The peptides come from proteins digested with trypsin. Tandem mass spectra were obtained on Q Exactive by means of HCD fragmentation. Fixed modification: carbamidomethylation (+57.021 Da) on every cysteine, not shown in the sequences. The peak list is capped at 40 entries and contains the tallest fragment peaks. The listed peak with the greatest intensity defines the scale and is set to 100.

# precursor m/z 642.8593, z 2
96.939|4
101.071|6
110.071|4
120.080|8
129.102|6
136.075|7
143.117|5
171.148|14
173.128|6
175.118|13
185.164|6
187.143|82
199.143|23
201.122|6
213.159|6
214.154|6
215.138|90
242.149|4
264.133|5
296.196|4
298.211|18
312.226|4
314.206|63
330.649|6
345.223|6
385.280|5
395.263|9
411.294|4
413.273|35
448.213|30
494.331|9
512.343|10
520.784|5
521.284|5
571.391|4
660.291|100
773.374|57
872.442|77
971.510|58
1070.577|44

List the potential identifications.
TIVVVLPDSGER
Confidence: firm, 99%

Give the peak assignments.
[(660.291, "y6"), (215.138, "b2"), (187.143, "a2"), (872.442, "y8"), (314.206, "b3"), (971.510, "y9"), (773.374, "y7"), (1070.577, "y10"), (413.273, "b4"), (448.213, "y4"), (199.143, "int(VV)"), (298.211, "int(VVV)"), (171.148, "int(VV-CO)"), (175.118, "y1"), (512.343, "b5"), (494.331, "b5-H2O"), (395.263, "b4-H2O"), (213.159, "int(IV)"), (185.164, "int(IV-CO)"), (330.649, "y6++"), (385.280, "a4"), (296.196, "b3-H2O"), (312.226, "int(IVV)"), (411.294, "int(IVVV)")]

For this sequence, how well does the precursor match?
The theoretical m/z is 642.8615, which gives an error of -3.5 ppm.

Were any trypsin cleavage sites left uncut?
Zero missed sites.

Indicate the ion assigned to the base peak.
Assignment for m/z 660.291: y6, i.e. the last 6 residues (PDSGER), charge 1+.